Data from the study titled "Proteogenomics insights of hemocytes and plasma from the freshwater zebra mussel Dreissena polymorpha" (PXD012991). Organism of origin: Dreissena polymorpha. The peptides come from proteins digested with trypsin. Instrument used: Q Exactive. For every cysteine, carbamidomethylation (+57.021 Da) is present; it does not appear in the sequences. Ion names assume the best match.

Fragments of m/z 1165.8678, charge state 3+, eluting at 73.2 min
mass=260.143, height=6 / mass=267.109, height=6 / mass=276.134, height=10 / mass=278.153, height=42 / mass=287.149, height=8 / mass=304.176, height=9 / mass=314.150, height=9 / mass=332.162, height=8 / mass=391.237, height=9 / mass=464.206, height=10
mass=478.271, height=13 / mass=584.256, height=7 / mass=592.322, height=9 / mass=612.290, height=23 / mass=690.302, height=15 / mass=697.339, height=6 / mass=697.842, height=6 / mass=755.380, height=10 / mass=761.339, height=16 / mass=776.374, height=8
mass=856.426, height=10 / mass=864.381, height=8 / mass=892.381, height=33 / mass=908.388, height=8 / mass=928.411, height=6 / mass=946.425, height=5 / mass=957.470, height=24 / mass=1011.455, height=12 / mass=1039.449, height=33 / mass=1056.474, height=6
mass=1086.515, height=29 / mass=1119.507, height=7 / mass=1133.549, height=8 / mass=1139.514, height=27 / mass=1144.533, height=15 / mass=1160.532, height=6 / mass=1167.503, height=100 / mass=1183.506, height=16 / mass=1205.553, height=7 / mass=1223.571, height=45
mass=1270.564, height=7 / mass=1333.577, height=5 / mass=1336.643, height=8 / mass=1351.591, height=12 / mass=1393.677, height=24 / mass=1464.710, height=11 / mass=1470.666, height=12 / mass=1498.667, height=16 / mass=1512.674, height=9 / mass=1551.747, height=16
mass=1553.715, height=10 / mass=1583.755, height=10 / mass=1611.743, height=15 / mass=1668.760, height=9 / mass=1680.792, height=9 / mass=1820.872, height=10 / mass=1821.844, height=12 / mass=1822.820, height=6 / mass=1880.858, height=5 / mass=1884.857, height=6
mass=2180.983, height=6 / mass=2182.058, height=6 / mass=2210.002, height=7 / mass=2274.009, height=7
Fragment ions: y2 +MK at 278.15, y3 +I at 391.24, y4 +S at 478.27, y6 +YN at 755.38, y7 +T at 856.43, y8 +T at 957.47, y9 +E at 1086.52, y10 +H at 1223.57, y10(2+) at 612.29, y11 +I at 1336.64, y12 +G at 1393.68, y12(2+) at 697.34, y13 +A at 1464.71, y14 +S at 1551.75, y14(2+) at 776.37, y15 +E at 1680.79, y17 +GM(+15.99) at 1884.86, b2 +FR at 304.18, b3 +C at 464.21, b5 +PE at 690.30, b6 +A at 761.34, b7 +M at 892.38, b8 +F at 1039.45, b9 +Q at 1167.50, b9(2+) at 584.26, b11 +PS at 1351.59, b12 +F at 1498.67, b13 +L at 1611.74, b14 +G at 1668.76, b21(2+) at 1205.55, y2-H2O at 260.14, b2-NH3 at 287.15, b11-H2O at 1333.58, a7 at 864.38, a8 at 1011.46, a9 at 1139.51, a12 at 1470.67, a13 at 1583.76, precursor-CH4SO(3+) at 1144.53, int(HE) at 267.11, int(FQ) at 276.13, int(PSF-H2O) at 314.15, int(PSF) at 332.16, y12(2+) iso1 at 697.84
Rank 1: FRCPEAMFQPSFLGM(+15.99)ESAGIHETTYNSIMK
Probability correct: 99%
Calculated monoisotopic mass: 3494.5767 Da
Precursor error: +1.4 ppm
Intensity explained: 82%
Backbone bonds with an ion: 24 of 29